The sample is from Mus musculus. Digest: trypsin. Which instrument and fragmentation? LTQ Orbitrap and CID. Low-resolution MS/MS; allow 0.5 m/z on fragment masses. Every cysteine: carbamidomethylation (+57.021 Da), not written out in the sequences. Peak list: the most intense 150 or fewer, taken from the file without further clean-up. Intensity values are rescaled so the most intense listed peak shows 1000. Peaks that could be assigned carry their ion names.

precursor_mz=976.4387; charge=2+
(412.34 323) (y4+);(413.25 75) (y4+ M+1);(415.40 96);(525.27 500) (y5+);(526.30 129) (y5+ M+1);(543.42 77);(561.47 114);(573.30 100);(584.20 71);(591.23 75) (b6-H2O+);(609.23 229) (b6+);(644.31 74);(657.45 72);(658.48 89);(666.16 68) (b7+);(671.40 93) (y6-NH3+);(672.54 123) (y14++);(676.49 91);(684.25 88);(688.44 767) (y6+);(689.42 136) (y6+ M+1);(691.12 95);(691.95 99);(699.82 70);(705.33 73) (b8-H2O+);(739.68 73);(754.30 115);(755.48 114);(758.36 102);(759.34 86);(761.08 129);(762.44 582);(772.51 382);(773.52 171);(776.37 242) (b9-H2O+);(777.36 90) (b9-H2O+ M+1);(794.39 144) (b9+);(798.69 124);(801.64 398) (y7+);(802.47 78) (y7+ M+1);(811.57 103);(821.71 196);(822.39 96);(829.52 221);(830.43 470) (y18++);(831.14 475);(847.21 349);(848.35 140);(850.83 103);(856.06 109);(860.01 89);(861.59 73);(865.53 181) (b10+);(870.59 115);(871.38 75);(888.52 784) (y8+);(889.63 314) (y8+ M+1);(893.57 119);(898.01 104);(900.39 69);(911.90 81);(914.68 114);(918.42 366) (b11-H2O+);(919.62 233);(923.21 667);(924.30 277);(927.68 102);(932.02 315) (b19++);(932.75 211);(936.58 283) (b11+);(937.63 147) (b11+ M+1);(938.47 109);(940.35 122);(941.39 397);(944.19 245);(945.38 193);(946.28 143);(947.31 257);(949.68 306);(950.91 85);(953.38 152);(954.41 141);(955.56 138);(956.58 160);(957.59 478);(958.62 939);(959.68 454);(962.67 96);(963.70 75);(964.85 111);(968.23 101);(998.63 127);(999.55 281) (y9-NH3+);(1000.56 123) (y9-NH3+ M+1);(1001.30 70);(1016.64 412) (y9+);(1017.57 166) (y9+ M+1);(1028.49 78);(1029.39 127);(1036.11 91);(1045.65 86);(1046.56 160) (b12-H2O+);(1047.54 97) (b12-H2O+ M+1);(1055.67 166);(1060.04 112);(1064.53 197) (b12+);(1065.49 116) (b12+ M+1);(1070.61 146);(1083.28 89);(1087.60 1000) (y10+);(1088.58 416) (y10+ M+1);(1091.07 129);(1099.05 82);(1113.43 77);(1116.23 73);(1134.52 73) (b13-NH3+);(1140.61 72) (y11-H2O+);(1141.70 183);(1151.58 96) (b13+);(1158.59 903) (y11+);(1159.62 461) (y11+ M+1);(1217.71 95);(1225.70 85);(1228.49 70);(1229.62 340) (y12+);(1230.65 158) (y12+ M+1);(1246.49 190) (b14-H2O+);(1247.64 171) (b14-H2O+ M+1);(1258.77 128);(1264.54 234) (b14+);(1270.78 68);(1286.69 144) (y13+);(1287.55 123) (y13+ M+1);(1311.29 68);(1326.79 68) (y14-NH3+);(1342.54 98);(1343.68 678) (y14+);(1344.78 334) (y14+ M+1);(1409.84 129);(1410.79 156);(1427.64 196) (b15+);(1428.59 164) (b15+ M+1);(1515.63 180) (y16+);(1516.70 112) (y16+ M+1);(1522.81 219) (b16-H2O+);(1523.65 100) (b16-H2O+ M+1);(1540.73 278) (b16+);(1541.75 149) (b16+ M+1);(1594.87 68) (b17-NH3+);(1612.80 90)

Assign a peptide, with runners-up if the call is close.
YEGSGDGGAAAQSLYIANHA, probability 0.99

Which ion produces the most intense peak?
The ion y10+ gives the peak at m/z 1087.60; it corresponds to the last 10 residues (AQSLYIANHA), charge 1+.

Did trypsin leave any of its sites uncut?
Zero.